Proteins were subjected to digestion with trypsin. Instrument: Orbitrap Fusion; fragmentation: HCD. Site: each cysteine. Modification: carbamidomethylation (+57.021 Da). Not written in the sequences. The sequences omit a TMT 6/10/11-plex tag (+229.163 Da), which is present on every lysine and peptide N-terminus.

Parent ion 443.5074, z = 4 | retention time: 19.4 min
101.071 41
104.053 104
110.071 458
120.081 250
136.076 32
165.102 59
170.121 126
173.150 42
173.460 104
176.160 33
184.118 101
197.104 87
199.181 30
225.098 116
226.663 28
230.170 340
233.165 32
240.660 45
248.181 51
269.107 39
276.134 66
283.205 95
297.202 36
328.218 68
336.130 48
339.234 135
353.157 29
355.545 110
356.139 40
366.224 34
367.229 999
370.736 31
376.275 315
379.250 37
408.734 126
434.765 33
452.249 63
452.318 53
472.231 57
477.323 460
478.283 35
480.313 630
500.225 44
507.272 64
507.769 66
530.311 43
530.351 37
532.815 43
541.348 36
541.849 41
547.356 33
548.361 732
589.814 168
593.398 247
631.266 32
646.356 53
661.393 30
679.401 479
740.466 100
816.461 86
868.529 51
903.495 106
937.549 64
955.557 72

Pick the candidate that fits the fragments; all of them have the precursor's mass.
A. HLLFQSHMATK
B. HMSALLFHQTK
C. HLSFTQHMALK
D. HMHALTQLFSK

A, which is HLLFQSHMATK. The b and y ions that match come to 22 for A, 4 for B, 6 for C and 3 for D.

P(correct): 0.99
Assigned peaks:
ion	m/z
immonium Q	101.071
immonium M	104.053
immonium H	110.071
immonium F	120.081
b1^2	184.118
int. SH-CO	197.104
int. SH	225.098
whole tag	230.170
b2^2	240.660
int. HM	269.107
int. FQ	276.134
b3^2	297.202
a1	339.234
int. QSH	353.157
int. SHM	356.139
b1	367.229
b4^2	370.736
y1	376.275
y5^2	408.734
b5^2	434.765
y6^2	452.249
a2	452.318
y2	477.323
b6^2	478.283
b2	480.313
int. FQSH	500.225
y7-H2O^2	507.272
y7-NH3^2	507.769
y3-H2O	530.351
y3	548.361
y8^2	589.814
b3	593.398
y9^2	646.356
y4-H2O	661.393
y4	679.401
b4	740.466
y5	816.461
b5	868.529
y6	903.495
b6-H2O	937.549
b6	955.557